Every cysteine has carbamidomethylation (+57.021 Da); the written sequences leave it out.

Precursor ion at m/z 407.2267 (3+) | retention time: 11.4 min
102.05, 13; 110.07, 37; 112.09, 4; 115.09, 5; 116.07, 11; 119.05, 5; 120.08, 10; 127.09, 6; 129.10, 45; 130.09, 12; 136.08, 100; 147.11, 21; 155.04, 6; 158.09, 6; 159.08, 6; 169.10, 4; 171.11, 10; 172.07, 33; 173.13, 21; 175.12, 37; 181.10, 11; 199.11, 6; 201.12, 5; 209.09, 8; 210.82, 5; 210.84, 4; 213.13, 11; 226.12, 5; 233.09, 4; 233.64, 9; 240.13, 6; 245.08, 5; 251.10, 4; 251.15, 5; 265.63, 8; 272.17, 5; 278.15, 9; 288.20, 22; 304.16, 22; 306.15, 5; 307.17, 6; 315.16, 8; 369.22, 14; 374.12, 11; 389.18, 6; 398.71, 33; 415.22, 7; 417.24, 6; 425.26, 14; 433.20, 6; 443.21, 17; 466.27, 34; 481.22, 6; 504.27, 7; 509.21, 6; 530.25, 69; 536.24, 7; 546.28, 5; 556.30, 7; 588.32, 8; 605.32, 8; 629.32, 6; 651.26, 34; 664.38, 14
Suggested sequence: PAHHLPTPPPR
Match probability: 0.99
Chemical formula: C56H86N18O13 | Monoisotopic mass: 1218.6622 Da | Precursor mass error: -3.2 ppm | Share of listed intensity explained: 22% | Cleavages seen: 8 of 10 | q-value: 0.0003 | Source protein: Coiled-coil domain-containing protein CG32809-like isoform X1 (LOC116302944, A0A6P8IPC6) | Residues: 481-491
Peak assignments: 110.07 imm(H), 112.09 imm(R-17), 158.09 y_1-17, 169.10 b_2, 175.12 y_1, 233.64 y_4(2+), 272.17 y_2, 306.15 b_3, 369.22 y_3, 415.22 a_4, 443.21 b_4, 466.27 y_4, 556.30 b_5, 664.38 y_6

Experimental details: The sample material stems from Actinia fragacea. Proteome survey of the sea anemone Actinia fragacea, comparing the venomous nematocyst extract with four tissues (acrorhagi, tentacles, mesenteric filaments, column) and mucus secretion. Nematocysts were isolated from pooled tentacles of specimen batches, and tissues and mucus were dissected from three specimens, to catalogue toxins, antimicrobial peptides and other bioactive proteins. Sample conditions: extract: SDT buffer protein extract, trypsin digest. Protease for the digest: trypsin. Fragmentation by HCD; spectra measured on Q Exactive HF.